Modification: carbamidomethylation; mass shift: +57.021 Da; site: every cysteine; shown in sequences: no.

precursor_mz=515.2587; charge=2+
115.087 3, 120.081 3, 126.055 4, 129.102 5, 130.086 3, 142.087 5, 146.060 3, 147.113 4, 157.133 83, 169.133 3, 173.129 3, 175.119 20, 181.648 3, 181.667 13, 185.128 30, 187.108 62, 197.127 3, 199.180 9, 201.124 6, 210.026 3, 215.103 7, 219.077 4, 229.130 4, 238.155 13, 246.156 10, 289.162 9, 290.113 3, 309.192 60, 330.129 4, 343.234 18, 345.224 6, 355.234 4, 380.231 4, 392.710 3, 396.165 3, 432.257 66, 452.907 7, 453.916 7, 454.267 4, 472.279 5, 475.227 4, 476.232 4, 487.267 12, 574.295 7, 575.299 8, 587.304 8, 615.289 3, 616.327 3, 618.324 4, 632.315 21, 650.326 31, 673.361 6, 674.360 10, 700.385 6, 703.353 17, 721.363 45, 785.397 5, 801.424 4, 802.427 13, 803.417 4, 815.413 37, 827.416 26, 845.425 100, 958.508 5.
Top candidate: DVDIDEPVK, probability 0.99
Modified residues: none; Theoretical neutral mass: 1028.5026 Da; Mass error: +0.2 ppm; Share of listed intensity explained: 18%; Backbone bonds with an ion: 6 of 8; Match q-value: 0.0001; Source protein: Uncharacterized protein Rv0953c (Rv0953c, P9WKN5); Species: Mycobacterium tuberculosis
Fragment annotation: 147.113 = y1, 343.234 = y3, 472.279 = y4, 587.304 = y5, 700.385 = y6, 815.413 = y7, 215.103 = b2, 330.129 = b3, 129.102 = y1-H2O, 130.086 = y1-NH3, 454.267 = y4-H2O, 187.108 = a2
Likely interfering peptide: LIQVVADNR, 2+, precursor 514.30. Ions: 175.119 = y1, 289.162 = y2, 355.234 = b3, 475.227 = y4, 574.295 = y5, 673.361 = y6, 801.424 = y7

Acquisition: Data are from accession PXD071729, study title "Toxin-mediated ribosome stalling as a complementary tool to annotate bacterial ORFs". The material is from Mycobacterium tuberculosis H37Rv. The protease here was trypsin. The measurements were made on Orbitrap Eclipse.